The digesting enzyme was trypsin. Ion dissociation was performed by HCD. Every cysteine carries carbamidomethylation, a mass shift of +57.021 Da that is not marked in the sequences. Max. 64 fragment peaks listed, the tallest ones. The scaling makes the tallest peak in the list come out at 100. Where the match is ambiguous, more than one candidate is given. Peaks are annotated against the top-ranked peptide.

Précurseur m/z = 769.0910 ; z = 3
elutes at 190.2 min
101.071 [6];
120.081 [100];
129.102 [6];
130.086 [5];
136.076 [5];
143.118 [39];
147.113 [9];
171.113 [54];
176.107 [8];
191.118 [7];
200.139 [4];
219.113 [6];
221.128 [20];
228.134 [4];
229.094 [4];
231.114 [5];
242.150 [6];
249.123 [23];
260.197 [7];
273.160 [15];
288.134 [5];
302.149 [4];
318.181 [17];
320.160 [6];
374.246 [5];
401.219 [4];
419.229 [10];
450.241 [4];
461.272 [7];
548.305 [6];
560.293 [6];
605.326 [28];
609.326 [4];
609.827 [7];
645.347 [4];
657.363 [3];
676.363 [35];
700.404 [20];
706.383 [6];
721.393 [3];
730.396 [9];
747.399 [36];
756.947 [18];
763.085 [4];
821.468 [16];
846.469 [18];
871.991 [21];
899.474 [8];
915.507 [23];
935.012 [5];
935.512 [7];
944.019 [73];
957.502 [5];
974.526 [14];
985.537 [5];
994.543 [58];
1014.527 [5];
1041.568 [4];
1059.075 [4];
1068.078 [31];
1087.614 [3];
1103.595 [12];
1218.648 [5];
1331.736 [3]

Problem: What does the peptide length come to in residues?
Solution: Length: 23 residues.

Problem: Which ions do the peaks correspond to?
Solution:
immonium F 120.081
y19^2 944.019
y20^2 994.543
b2 171.113
a2 143.118
y8 747.399
y7 676.363
y21^2 1068.078
y6 605.326
y18^2 915.507
int FT 249.123
y17^2 871.991
int FT-CO 221.128
y14^2 700.404
y15^2 756.947
y9 846.469
b3 318.181
y16^2 821.468
y10 974.526
y22^2 1103.595
b4 419.229
y1 147.113
b14^2 730.396
b12^2 609.827
int AF-CO 191.118
y4 461.272
y19-NH3^2 935.512
y2 260.197
int AF 219.113
int AFT 320.160
y1-H2O 129.102
int IQ 242.150
b11^2 560.293
immonium Q 101.071
y5 548.305
y10-NH3 957.502
int FT-H2O 231.114
y20-H2O^2 985.537
y19-H2O^2 935.012
y1-NH3 130.086
b21-H2O^2 1014.527
b12 1218.648
b4-H2O 401.219
int QV 228.134
prec-H2O^3 763.085
int QV-CO 200.139
y21-H2O^2 1059.075
int AFT-H2O 302.149
b14-H2O^2 721.393
y11 1087.614
b13 1331.736
b13-H2O^2 657.363

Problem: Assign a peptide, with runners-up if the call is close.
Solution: VAFTGSTEIGRVIQVAAGSSNLK
Confidence: almost certain

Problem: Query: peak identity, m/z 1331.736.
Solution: The ion b13 accounts for m/z 1331.736: the first 13 residues (VAFTGSTEIGRVI), charge 1+.

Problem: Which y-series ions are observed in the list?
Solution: y1, y2, y4, y5, y6, y7, y8, y9, y10, y11, y14, y15, y16, y17, y18, y19, y20, y21 and y22.